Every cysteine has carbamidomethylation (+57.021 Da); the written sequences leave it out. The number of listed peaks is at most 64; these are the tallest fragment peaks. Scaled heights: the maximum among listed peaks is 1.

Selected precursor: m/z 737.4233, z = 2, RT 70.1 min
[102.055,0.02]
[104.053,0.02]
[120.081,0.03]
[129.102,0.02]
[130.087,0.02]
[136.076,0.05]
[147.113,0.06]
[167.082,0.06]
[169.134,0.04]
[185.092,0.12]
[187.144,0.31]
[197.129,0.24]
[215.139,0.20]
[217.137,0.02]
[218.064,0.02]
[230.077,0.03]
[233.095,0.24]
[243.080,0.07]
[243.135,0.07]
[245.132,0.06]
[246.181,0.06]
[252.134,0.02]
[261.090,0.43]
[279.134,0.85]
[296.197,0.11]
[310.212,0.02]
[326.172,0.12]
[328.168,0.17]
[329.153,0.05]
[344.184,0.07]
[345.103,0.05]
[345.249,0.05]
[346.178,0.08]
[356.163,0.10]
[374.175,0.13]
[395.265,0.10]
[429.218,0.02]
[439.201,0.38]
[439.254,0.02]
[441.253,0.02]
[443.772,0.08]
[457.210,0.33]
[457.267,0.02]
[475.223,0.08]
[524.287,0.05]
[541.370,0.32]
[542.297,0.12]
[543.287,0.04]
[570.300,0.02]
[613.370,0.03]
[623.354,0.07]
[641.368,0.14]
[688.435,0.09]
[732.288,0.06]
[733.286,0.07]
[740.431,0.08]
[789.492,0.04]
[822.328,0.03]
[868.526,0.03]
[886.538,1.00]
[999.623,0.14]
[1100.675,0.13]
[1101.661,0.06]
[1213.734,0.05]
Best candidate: EMLTLPTFPVVVK
Match probability: 0.99
Alternative assignments: none close
Modified residues: none | Chemical formula: C70H116N14O18S | Calculated mass: 1472.8313 Da | Share of listed intensity explained: 64% | Backbone bonds with an ion: 10 of 12 | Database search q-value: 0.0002 | Taxon: Mus musculus
Explained peaks: {"a1": 102.055, "imm M": 104.053, "imm F": 120.081, "y1-H2O": 129.102, "y1-NH3": 130.087, "y1": 147.113, "int(PV-CO)": 169.134, "int(LT-CO)": 187.144, "int(PV)": 197.129, "int(LT)": 215.139, "int(ML-CO)": 217.137, "a2": 233.095, "b2-H2O": 243.080, "int(ML)": 245.132, "y2": 246.181, "b2": 261.090, "int(PVV)": 296.197, "y3": 345.249, "a3": 346.178, "b3-H2O": 356.163, "b3": 374.175, "int(PVVV)": 395.265, "y8++": 443.772, "b4-H2O": 457.210, "b4": 475.223, "y5": 541.370, "int(PTFPV)": 542.297, "b5-H2O": 570.300, "int(PTFPVV)": 641.368, "y6": 688.435, "y7": 789.492, "y8-H2O": 868.526, "y8": 886.538, "y9": 999.623, "y10": 1100.675}

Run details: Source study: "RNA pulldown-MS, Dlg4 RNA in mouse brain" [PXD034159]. The sample was prepared from Mus musculus. Experimental condition: material: brain lysate; extract: RNA pulldown eluate (biotin elution). Digestion of the proteins employed trypsin. Recorded on Q Exactive HF.